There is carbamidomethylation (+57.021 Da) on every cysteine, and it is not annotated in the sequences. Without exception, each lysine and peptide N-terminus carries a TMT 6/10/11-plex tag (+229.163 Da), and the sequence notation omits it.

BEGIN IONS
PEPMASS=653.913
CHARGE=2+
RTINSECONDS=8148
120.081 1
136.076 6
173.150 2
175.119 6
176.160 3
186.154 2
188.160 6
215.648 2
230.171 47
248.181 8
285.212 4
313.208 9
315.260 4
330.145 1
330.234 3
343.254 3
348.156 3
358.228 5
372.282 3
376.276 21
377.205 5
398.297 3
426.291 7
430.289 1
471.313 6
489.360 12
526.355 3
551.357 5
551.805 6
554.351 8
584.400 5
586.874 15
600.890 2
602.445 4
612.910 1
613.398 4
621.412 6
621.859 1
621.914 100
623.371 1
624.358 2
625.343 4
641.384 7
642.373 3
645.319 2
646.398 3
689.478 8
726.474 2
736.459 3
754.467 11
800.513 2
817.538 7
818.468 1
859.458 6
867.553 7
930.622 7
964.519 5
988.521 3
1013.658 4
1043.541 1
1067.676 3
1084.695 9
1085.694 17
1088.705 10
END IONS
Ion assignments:
230.171 intact tag
376.276 y1
377.205 b1
426.291 b2-CH4SO
489.360 y2
554.351 b3-CH4SO
602.445 y3
621.914 prec-CH4SO^2
641.384 b4-CH4SO
689.478 y4
754.467 b5-CH4SO
800.513 y5-NH3
817.538 y5
818.468 b5
867.553 b6-CH4SO
930.622 y6
Possible identities:
* M(ox)LQSLLK (0.85)
* none of these (0.15)
Mods: oxidation on M1 | Elemental formula: C53[13C]8H109N11[15N]2O15S | Calculated mass: 1305.8096 Da | Explained intensity: 55% | Order taken from the database: none
Probably co-isolated: QLICDPSYIPDRVR/3 at m/z 654.35, with y1 175.119, y3 430.289, b2 471.313, b3 584.400, y5 642.373, b5 859.458, b7 1043.541

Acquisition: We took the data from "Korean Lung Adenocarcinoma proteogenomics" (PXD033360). Derived from Homo sapiens. The sample: material: lung tissue; clinical group: never-smoker lung adenocarcinoma without EGFR or ALK alteration; extract: tryptic peptides, high-pH reversed-phase fraction, global proteome; fraction: 19. Digestion enzyme: trypsin. Precursors were fragmented using HCD; instrument: Q Exactive.